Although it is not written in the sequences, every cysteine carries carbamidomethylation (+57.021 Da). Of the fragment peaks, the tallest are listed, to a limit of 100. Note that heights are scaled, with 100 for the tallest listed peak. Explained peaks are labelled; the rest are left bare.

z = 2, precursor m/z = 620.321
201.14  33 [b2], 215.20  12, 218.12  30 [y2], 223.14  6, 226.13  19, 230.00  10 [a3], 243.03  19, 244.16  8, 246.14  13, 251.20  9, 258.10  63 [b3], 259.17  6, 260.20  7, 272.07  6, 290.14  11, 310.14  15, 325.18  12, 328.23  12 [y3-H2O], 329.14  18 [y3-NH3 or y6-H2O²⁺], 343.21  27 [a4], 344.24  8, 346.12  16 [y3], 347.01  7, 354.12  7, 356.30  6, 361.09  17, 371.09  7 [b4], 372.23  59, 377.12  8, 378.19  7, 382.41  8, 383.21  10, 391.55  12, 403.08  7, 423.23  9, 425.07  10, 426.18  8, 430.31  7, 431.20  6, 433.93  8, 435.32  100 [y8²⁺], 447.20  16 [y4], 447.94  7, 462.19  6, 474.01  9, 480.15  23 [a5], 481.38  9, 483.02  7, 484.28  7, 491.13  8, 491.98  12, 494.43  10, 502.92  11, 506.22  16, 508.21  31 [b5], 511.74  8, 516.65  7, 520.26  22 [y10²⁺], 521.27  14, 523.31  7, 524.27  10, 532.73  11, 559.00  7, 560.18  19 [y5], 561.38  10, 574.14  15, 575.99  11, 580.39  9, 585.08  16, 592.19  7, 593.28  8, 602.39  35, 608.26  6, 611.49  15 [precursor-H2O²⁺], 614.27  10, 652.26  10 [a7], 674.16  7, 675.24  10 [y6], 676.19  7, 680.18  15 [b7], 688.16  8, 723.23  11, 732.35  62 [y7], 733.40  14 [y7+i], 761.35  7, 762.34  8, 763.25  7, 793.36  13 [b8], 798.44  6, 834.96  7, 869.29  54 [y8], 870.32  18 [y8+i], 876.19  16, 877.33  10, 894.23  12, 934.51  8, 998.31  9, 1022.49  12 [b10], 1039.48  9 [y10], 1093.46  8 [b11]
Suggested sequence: AEGIHGDLTQAK, probability 99%
Modifications: none; Theoretical neutral mass: 1238.6255 Da; Cleavages seen: 10 of 11; Protein: DEAD-box ATP-dependent RNA helicase CshA (cshA, P96614); Position in protein: 268-279; Specificity: one end was not made by the enzyme; Order not shown by the fragments: A1-E2

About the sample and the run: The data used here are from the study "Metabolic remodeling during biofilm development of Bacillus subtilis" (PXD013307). Sample origin: Bacillus subtilis subsp. subtilis NCIB 3610 = ATCC 6051 = DSM 10. Sample details: strain: NCIB 3610; material: pellicle biofilm cells; time: 32 h. Proteins were proteolysed with trypsin. Which fragmentation method? HCD. Fragment m/z values are accurate only to about 0.5.